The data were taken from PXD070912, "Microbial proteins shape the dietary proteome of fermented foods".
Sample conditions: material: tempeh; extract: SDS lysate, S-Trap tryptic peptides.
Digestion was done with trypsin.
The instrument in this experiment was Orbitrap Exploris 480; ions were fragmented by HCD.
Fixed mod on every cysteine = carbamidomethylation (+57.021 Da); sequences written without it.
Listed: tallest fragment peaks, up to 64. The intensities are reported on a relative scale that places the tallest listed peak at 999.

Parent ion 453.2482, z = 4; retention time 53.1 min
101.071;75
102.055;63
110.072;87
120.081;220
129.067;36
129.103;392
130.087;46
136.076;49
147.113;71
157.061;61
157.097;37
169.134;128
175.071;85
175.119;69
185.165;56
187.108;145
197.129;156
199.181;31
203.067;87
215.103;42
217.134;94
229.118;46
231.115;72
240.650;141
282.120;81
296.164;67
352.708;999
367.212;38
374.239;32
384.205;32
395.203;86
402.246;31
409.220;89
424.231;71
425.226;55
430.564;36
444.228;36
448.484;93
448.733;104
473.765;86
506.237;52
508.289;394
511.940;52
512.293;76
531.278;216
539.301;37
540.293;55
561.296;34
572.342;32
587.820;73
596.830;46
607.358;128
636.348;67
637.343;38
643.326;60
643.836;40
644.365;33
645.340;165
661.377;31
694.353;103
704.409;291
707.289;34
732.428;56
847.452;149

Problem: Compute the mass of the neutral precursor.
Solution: 1808.964 Da, the result of (m/z minus 1.00728) times 4.

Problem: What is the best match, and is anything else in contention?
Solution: GSHIIQIDVDTEKGGLK
Assignment confidence: 0.99

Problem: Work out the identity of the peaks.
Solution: 508.289 b5; 129.103 y1-H2O; 531.278 y10^2; 847.452 y8; 110.072 immonium H; 473.765 y9^2; 395.203 b4; 282.120 b3; 101.071 immonium Q; 587.820 y11^2; 424.231 y8^2; 147.113 y1; 636.348 b6; 102.055 immonium E; 732.428 y7; 130.087 y1-NH3; 367.212 a4; 374.239 y4

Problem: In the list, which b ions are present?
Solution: b3, b4, b5 and b6.

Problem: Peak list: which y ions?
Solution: y1, y4, y7, y8, y9, y10 and y11.

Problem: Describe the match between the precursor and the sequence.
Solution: The calculated value is m/z 453.2481, and the resulting error is +0.3 ppm.